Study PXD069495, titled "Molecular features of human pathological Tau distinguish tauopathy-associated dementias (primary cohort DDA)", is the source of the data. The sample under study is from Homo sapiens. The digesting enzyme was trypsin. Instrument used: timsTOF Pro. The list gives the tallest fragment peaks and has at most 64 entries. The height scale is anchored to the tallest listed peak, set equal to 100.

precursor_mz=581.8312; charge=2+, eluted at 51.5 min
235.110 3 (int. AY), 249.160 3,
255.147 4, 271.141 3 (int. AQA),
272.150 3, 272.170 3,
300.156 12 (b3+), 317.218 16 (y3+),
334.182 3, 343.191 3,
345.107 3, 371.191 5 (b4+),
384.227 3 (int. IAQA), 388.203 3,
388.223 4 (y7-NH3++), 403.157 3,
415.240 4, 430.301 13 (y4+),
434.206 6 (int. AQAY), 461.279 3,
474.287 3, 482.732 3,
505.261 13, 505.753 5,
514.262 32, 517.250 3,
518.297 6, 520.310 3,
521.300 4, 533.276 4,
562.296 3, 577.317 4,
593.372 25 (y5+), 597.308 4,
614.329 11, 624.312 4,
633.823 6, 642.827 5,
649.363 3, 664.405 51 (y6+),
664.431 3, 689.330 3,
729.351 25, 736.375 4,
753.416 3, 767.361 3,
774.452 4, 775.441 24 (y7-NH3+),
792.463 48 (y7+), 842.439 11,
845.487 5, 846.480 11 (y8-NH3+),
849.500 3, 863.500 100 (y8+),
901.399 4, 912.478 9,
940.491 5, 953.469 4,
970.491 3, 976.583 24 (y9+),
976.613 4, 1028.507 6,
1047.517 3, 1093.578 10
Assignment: GEIAQAYIGLK [secure, 99%]
PTMs: none
Calculated monoisotopic mass: 1161.6394 Da
Mass error: +7.3 ppm
Share of listed intensity explained: 57%
Bonds covered: 7 of 10
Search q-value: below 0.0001
Protein match: Unconventional myosin-Va (MYO5A, Q9Y4I1)
Position in protein: 1306-1316